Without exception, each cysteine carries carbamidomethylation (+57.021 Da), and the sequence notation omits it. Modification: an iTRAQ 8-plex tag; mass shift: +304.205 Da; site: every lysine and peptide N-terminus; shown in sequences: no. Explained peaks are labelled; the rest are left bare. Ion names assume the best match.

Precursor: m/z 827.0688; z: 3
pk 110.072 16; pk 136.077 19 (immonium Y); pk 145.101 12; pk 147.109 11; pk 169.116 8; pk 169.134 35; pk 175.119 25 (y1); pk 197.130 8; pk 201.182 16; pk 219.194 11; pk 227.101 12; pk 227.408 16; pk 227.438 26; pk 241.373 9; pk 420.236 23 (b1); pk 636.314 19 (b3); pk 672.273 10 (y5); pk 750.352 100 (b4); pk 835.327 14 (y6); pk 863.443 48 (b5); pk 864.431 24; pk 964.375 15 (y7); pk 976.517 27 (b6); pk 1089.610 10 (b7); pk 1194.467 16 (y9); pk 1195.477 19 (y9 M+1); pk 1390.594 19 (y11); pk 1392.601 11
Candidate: N(+0.98)TDNILLPVTEEYSYCSR, 0.98
Precursor mass error: -1.8 ppm
Share of listed intensity explained: 63%
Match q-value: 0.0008
Species: Capra hircus
Neutral mass: 2478.185 Da
Residues the ladder does not order: T2-D3, P8-V9, T10-E11, S14-S17

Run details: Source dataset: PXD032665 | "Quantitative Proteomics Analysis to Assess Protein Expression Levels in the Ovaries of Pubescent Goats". Sample species: Capra hircus. Experimental condition: strain: Anhui white goat; material: ovary; itraq mix: prepubertal and pubertal ovaries. Peptides were produced with trypsin as the protease. MS/MS acquired on Q Exactive HF.